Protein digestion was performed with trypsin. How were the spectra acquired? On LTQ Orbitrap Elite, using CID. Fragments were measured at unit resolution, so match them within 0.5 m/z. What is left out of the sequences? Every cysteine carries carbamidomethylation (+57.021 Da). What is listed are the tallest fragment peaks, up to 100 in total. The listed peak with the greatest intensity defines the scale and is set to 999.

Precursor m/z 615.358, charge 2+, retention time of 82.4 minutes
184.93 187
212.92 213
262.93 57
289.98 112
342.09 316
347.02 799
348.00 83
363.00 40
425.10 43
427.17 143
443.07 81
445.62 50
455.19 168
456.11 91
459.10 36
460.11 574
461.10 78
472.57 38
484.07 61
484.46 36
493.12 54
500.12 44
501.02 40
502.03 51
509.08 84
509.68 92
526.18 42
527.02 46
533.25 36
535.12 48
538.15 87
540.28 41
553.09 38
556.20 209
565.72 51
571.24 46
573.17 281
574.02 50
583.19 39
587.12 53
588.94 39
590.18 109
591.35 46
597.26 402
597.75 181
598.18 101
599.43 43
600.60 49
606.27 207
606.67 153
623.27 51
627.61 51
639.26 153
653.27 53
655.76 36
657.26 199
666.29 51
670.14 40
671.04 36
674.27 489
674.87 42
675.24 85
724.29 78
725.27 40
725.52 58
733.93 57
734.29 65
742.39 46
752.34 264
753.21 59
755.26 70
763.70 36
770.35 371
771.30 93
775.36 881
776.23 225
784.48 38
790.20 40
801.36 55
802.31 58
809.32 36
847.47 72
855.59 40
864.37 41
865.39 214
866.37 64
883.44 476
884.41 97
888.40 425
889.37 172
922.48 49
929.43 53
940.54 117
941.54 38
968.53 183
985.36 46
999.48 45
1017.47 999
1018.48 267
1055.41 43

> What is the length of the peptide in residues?
11 residues.

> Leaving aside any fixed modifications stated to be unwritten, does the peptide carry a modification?
Modifications to report: none.

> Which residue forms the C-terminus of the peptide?
Arginine, written R.

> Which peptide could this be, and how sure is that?
VIEITTLLGDR
ID confidence: 99%
Close rivals: n/a

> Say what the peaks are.
a2+ = 184.93, b2+ = 212.92, y2+ = 289.98, b3+ = 342.09, y3+ = 347.02, a4+ = 427.17, y4-NH3+ = 443.07, b4+ = 455.19, y4+ = 460.11, y4+ isotope = 461.10, y9++ = 509.68, b5-H2O+ = 538.15, b5+ = 556.20, y5+ = 573.17, y5+ isotope = 574.02, precursor-H2O++ = 606.27, b6-H2O+ = 639.26, b6+ = 657.26, y6+ = 674.27, a7+ = 742.39, b7-H2O+ = 752.34, b7-H2O+ isotope = 753.21, b7+ = 770.35, b7+ isotope = 771.30, y7+ = 775.36, y7+ isotope = 776.23, b8-H2O+ = 865.39, b8-H2O+ isotope = 866.37, b8+ = 883.44, b8+ isotope = 884.41, y8+ = 888.40, y8+ isotope = 889.37, b9-H2O+ = 922.48, b9+ = 940.54, b9+ isotope = 941.54, y9-H2O+ = 999.48, y9+ = 1017.47, y9+ isotope = 1018.48, b10+ = 1055.41

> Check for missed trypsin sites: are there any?
The peptide contains none.

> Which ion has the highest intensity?
You are looking at y9+ at m/z 1017.47, which corresponds to the last 9 residues (EITTLLGDR), charge 1+.

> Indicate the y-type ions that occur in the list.
y2, y3, y4, y5, y6, y7, y8 and y9.